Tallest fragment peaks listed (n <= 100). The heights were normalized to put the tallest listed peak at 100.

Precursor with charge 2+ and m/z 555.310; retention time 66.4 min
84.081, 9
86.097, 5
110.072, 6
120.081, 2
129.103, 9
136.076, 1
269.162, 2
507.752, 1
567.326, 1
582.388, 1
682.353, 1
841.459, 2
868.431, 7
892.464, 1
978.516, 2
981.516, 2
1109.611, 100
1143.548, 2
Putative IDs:
#1 KLWDINAHI - 99%
Elemental formula: C52H80N14O13
Calculated monoisotopic mass: 1108.6029 Da
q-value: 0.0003
Source protein: Polycomb group RING finger protein 3 (PCGF3, Q3KNV8)
Organism: Homo sapiens
Peak assignments:
m/z 84.08: K-NH3 immonium
m/z 86.10: L/I immonium
m/z 110.07: H immonium
m/z 269.16: y2
m/z 567.33: y5
m/z 682.35: y6
m/z 841.46: b7
m/z 868.43: y7
m/z 978.52: b8
m/z 981.52: y8
m/z 1109.61: p

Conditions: organism=Homo sapiens. The sample: run type: fraction series; strain: SK-N-MC expressing HLA-A*02:01; material: cells; health: Ewing sarcoma; treatment: untreated; extract: HLA class I peptides (bb7.2 immunoprecipitation); fraction: 6. These peptides were analyzed without prior protease digestion. Acquisition instrument: Orbitrap Fusion.